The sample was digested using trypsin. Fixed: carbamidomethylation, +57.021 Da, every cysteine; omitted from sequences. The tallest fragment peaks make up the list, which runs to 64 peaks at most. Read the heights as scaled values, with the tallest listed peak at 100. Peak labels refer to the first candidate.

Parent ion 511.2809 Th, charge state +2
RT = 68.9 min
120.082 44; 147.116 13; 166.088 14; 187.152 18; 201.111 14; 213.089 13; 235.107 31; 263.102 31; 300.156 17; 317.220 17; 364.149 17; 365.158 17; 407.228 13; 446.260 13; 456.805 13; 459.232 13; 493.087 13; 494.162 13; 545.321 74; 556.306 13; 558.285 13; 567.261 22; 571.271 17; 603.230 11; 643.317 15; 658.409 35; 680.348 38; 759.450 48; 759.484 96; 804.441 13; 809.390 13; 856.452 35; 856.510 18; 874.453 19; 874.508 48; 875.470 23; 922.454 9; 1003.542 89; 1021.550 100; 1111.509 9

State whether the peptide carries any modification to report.
No modifications to list.

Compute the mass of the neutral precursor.
1020.547 Da, the result of (m/z minus 1.00728) times 2.

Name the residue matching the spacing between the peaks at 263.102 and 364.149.
For a gap of 101.047, the match is threonine (T), with residue mass 101.048.

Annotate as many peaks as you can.
317.22 (y_3); 446.26 (y_4); 545.32 (y_5); 658.41 (y_6); 759.45 (y_7); 263.10 (b_2); 364.15 (b_3); 459.23 (b_4-H2O); 558.29 (b_5-H2O); 235.11 (a_2); 1021.55 (precursor); 300.16 (internal VEA); 120.08 (Imm-F)

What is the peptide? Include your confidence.
FDTLVEAVK 99%

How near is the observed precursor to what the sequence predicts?
Compared with the calculated m/z (511.2819), the error amounts to -1.9 ppm.